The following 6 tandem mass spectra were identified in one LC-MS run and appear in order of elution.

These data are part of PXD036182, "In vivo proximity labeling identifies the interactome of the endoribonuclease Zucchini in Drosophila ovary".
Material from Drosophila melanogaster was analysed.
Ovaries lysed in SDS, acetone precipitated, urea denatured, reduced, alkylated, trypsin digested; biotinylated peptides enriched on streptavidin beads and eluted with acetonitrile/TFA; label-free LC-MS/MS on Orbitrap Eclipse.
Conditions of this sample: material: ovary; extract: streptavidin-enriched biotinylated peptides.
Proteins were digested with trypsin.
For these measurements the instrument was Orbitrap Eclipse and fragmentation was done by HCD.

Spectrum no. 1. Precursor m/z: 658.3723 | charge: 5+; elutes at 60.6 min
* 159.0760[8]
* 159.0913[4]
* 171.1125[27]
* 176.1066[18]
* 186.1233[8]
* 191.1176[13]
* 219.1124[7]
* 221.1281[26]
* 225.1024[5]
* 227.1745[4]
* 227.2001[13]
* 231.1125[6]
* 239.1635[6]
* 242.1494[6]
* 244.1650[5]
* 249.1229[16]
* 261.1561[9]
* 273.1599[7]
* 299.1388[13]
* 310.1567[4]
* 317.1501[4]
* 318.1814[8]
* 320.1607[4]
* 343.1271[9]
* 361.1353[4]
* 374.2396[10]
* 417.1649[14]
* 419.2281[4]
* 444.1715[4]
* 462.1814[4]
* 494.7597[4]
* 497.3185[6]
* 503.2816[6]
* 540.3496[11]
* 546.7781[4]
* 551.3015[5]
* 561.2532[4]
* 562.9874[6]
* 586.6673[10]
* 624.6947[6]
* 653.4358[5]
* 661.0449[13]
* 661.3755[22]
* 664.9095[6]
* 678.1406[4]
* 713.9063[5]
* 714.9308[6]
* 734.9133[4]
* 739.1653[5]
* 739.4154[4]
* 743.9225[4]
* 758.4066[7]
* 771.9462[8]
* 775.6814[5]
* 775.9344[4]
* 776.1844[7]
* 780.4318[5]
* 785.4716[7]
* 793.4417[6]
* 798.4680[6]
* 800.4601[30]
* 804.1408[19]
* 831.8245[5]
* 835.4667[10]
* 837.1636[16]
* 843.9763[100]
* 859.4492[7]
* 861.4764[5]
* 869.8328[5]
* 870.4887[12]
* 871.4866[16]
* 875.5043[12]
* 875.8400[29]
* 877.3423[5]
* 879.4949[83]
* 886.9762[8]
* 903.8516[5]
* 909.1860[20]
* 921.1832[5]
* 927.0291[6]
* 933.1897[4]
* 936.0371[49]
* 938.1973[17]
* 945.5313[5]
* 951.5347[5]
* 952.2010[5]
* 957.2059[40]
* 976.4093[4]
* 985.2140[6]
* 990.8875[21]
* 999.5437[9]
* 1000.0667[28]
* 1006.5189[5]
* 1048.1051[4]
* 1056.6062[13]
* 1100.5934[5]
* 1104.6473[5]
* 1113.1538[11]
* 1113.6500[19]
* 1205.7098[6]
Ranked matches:
1. VAFTGSTDVGKLIQLASGNTNLKRVTLELGGK (99%)
Bonds covered: 20 of 31; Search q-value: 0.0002; Order taken from the database: V1-A2, G10-K11, T20-L27, G30-K32
Assignments: TG internal (159.08); b2 (171.11); y2-H2O (186.12); AF-CO internal (191.12); AF internal (219.11); FT-CO internal (221.13); LI internal (227.17); FT-H2O internal (231.11); IQ internal (242.15); FT internal (249.12); y3 (261.16); b3 (318.18); AFT internal (320.16); GSTD internal (361.14); y4 (374.24); b4 (419.23); y5 (503.28); y16(3+) (562.99); y17(3+) (586.67); y13(2+) (714.93); y14(2+) (771.95); y8-H2O (798.47); y15(2+) (800.46); y23(3+) (804.14); y16-NH3(2+) (835.47); y24(3+) (837.16); y16(2+) (843.98); y17-H2O(2+) (870.49); y25(3+) (875.50); y25(3+)+i (875.84); y17(2+) (879.49); y26(3+) (909.19); y18-H2O(2+) (927.03); y18(2+) (936.04); y27(3+) (938.20); y28(3+) (957.21); y29(3+) (990.89); y19(2+) (1000.07); y20(2+) (1056.61); y21(2+) (1113.15); y21(2+)+i (1113.65); y23(2+) (1205.71)

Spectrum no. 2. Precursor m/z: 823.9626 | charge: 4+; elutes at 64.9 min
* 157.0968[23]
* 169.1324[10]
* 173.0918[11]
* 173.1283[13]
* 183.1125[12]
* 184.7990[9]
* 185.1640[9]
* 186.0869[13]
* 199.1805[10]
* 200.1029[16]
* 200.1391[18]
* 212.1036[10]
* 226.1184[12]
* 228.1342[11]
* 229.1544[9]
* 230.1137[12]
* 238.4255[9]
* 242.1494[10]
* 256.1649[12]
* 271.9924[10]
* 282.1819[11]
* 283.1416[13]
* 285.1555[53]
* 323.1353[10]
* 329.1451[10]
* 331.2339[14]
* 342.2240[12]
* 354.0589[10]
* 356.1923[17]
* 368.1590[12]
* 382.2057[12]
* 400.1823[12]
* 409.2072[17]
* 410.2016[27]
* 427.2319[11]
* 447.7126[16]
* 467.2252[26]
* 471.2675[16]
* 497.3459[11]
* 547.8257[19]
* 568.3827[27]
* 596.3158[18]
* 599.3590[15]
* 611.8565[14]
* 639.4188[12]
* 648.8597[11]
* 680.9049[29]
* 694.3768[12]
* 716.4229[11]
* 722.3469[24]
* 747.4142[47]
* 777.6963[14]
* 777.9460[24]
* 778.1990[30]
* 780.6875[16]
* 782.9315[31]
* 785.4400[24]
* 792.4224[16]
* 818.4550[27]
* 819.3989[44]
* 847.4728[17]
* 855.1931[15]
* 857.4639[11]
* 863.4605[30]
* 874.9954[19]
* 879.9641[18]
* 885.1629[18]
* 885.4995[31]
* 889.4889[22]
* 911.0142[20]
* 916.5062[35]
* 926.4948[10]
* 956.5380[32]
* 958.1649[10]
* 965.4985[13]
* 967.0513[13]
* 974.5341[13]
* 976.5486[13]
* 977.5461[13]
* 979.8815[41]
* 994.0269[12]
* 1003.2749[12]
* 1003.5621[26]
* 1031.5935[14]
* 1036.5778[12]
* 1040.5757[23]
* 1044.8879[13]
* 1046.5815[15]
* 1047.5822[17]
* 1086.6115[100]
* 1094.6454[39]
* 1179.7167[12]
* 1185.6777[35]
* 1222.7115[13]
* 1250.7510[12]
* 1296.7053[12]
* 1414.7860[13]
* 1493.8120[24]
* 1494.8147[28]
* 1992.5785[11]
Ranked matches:
1. GVQAANVLLTRIAQVSEQTQVGLAEQKEALK (90%)
Bonds covered: 13 of 30; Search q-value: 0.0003; Order taken from the database: G1-V2, N6-V7, L9-V15, S16-Q18, T19-Q20, G22-L23, A24-E25, Q26-E28, A29-K31
Assignments: b2 (157.10); GLA internal (242.15); b3 (285.16); AEQ internal (329.15); y3 (331.23); b4 (356.19); b5-NH3 (410.20); b5 (427.23); y12-NH3(2+) (648.86); y6 (716.42); y23(3+) (847.47); y16(2+) (879.96); y24(3+) (885.16); y24(3+)+i (885.50); y8 (916.51); y27(3+) (979.88); y28(3+) (1003.56); y10 (1086.61); y11 (1185.68); y12-NH3 (1296.71); y13 (1414.79)

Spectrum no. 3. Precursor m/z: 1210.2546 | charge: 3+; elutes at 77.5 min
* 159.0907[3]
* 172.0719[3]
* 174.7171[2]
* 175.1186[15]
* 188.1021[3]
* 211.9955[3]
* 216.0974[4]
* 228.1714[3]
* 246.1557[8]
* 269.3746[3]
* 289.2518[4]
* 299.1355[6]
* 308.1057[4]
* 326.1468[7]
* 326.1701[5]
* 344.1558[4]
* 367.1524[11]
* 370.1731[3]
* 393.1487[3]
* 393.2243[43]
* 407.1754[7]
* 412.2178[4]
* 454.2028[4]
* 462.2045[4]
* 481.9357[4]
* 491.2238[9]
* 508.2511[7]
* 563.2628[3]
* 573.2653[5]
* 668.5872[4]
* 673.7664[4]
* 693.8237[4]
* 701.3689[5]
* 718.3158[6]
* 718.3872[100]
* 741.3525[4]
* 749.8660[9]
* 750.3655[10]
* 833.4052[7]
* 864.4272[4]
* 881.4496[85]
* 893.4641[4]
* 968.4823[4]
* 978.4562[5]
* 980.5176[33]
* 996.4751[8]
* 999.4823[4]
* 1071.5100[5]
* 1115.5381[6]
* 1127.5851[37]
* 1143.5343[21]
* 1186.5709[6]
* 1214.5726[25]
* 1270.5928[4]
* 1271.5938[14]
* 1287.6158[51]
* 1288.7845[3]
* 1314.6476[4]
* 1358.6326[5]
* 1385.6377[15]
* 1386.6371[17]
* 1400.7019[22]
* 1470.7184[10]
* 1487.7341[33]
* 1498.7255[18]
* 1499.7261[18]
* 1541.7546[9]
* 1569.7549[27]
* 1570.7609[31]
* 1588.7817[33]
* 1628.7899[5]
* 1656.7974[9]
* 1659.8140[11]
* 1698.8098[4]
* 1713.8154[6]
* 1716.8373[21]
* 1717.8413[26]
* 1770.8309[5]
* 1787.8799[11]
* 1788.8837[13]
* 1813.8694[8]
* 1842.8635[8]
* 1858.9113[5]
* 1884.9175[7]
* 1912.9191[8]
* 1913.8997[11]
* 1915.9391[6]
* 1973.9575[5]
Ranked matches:
1. NTQFWRYFAGNLASGGAAGATSLC(cam)FVYPLDFAR (99%)
Bonds covered: 29 of 32; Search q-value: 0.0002; Order taken from the database: N1-T2, W5-R6, P28-L29
Assignments: imm(W) (159.09); GN internal (172.07); y1 (175.12); a2 (188.10); b2 (216.10); y2 (246.16); C(cam)F internal (308.11); b3-H2O (326.15); PLD internal (326.17); b3 (344.16); y3 (393.22); C(cam)FV internal (407.18); TSLC(cam) internal (462.20); b4 (491.22); y4 (508.25); b8-H2O(2+) (563.26); y6 (718.39); b12-NH3(2+) (741.35); b12(2+) (749.87); b12(2+)+i (750.37); b6 (833.41); y7-NH3 (864.43); y7 (881.45); b7-H2O (978.46); y8 (980.52); b7 (996.48); b21(2+) (1071.51); a8 (1115.54); y9 (1127.59); b8 (1143.53); a9 (1186.57); b9 (1214.57); y10-NH3 (1270.59); b10 (1271.59); y10 (1287.62); b11 (1385.64); b11+i (1386.64); y11 (1400.70); y12-NH3 (1470.72); y12 (1487.73); b12 (1498.73); b12+i (1499.73); a13 (1541.75); b13 (1569.75); y13-H2O (1570.76); y13 (1588.78); a14 (1628.79); b14 (1656.80); y14 (1659.81); b15 (1713.82); y15 (1716.84); y15+i (1717.84); b16 (1770.83); y16 (1787.88); y16+i (1788.88); y17 (1858.91); a18 (1884.92); b18 (1912.92); y18 (1915.94)

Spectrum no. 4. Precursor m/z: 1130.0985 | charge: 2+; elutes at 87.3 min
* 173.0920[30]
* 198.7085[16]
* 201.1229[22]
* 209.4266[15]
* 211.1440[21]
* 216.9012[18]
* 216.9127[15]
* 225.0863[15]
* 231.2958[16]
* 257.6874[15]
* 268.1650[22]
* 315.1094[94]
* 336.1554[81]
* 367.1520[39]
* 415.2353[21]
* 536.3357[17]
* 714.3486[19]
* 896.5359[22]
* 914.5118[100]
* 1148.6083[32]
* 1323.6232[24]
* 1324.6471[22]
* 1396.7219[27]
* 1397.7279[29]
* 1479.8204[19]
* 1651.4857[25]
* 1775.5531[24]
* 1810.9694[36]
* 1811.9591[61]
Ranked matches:
1. TAYLPLGFTFSFPC(cam)VQLGLK (90%)
Bonds covered: 6 of 19; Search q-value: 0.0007; Order taken from the database: T1-A2, P5-F8, T9-F10, S11-F12, P13-K20
Assignments: b2 (173.09); PLG internal (268.17); b3 (336.16); PLGF internal (415.24); y8 (914.51); y10 (1148.61); y12 (1396.72); y12+i (1397.73); y16 (1810.97); y16+i (1811.96)

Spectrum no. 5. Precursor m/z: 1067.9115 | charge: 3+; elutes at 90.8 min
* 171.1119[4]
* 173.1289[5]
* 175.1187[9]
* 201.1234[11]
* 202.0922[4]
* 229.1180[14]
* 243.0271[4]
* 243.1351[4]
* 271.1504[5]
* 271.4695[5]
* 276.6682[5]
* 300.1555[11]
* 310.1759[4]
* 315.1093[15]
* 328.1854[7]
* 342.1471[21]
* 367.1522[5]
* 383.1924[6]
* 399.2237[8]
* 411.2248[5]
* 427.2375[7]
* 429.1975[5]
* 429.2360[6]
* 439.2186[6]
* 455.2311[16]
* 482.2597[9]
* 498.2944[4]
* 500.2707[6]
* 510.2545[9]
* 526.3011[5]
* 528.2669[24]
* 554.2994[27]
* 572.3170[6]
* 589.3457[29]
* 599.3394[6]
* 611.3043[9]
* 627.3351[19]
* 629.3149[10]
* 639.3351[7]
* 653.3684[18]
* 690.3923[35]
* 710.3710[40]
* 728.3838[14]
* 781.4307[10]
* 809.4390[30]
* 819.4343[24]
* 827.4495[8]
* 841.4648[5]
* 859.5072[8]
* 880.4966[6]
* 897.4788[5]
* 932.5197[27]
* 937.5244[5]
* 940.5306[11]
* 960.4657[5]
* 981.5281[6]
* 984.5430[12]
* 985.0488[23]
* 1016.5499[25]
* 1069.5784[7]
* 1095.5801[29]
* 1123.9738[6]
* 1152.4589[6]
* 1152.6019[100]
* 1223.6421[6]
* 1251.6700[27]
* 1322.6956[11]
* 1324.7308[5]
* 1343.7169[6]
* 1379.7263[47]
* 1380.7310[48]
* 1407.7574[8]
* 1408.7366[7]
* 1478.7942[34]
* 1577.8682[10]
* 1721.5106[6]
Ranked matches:
1. EVVEAVTVLETPPM(ox)IVVGAVGYIETPFGLR (99%)
Bonds covered: 20 of 29; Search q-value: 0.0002; Order taken from the database: E1-V2, E4-A5, P12-I15, G18-A19, P26-L29
Assignments: AV internal (171.11); y1 (175.12); a2 (201.12); b2 (229.12); LE internal (243.14); VEA internal (300.16); b3-H2O (310.18); b3 (328.19); PPM(ox) internal (342.15); VVEA internal (399.22); b4-H2O (439.22); PPM(ox)I internal (455.23); a5 (500.27); b5-H2O (510.25); b5 (528.27); PPM(ox)IV internal (554.30); y5-NH3 (572.32); y5 (589.35); a6 (599.34); b6 (627.34); PPM(ox)IVV internal (653.37); y6 (690.39); b7-H2O (710.37); b7 (728.38); b8-H2O (809.44); y7 (819.43); b8 (827.45); y8 (932.52); b9 (940.53); y19-CH4SO(2+) (984.54); y19-CH4SO(2+)+i (985.05); y19(2+) (1016.55); b10 (1069.58); y9 (1095.58); y10 (1152.60); y11 (1251.67); y13 (1379.73); y13+i (1380.73); y14 (1478.79); y15 (1577.87)

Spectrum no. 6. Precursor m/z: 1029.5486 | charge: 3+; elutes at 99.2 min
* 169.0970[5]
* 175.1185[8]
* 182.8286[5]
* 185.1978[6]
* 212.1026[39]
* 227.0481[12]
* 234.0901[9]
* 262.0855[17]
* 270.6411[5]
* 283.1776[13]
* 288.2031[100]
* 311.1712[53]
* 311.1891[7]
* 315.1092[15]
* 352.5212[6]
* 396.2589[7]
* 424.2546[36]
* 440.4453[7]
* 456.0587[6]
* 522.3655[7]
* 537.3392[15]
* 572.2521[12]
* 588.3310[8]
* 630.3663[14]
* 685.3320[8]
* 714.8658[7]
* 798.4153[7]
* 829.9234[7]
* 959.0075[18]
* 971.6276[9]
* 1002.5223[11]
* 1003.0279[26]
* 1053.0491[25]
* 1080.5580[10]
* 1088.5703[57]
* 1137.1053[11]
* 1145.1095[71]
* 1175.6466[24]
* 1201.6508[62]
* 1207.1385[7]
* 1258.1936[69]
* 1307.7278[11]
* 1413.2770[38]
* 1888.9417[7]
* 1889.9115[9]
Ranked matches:
1. TC(cam)PNVLILATSNLAQSIDLAFVDRADIR (90%)
Bonds covered: 13 of 27; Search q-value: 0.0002; Order taken from the database: T1-C2, P3-N4, N12-D18, L19-D23, R24-D26
Assignments: y1 (175.12); PN internal (212.10); a2 (234.09); b2 (262.09); y2 (288.20); PNV internal (311.17); PNVL internal (424.25); PNVLI internal (537.34); b5 (572.25); y10(2+) (588.33); y5 (630.37); b6 (685.33); b7 (798.42); y17(2+) (959.01); y18(2+) (1002.52); y19(2+) (1053.05); y20(2+) (1088.57); y21(2+) (1145.11); y10 (1175.65); y22(2+) (1201.65); y23(2+) (1258.19); y24(2+) (1307.73); y26(2+) (1413.28)